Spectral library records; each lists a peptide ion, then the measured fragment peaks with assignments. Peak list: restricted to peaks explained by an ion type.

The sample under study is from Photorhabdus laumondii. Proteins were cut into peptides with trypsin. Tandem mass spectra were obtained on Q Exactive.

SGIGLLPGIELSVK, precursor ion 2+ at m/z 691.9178
peak 129.10 23 [y1-H2O+]
peak 143.12 35 [internal GI-CO]
peak 145.06 19 [b2+]
peak 147.11 34 [y1+]
peak 171.11 52 [internal GI]
peak 173.13 28 [internal LS-CO]
peak 201.12 40 [internal LS]
peak 228.13 24 [internal GIG]
peak 230.15 23 [a3+]
peak 240.13 25 [b3-H2O+]
peak 258.15 94 [b3+]
peak 268.17 24 [internal LPG]
peak 284.20 63 [internal IGL]
peak 287.17 21 [a4+]
peak 297.16 116 [b4-H2O+]
peak 315.17 179 [b4+]
peak 333.21 42 [y3+]
peak 341.22 23 [internal GIGL]
peak 397.21 76 [internal PGIE]
peak 400.26 215 [a5+]
peak 401.25 20 [a5+ iso1]
peak 410.24 115 [b5-H2O+]
peak 421.75 71 [y8++]
peak 428.25 225 [b5+]
peak 446.30 64 [y4+]
peak 478.30 23 [y9++]
peak 510.29 76 [internal PGIEL]
peak 513.34 109 [a6+]
peak 523.32 87 [b6-H2O+]
peak 541.34 63 [b6+]
peak 575.34 52 [y5+]
peak 597.33 47 [internal PGIELS]
peak 682.91 20 [parent-H2O++]
peak 745.45 58 [y7+]
peak 824.49 34 [y8-H2O+]
peak 842.50 999 [y8+]
peak 955.58 218 [y9+]
peak 1068.67 40 [y10+]
peak 1125.69 161 [y11+]
ID confidence: near certain, 99%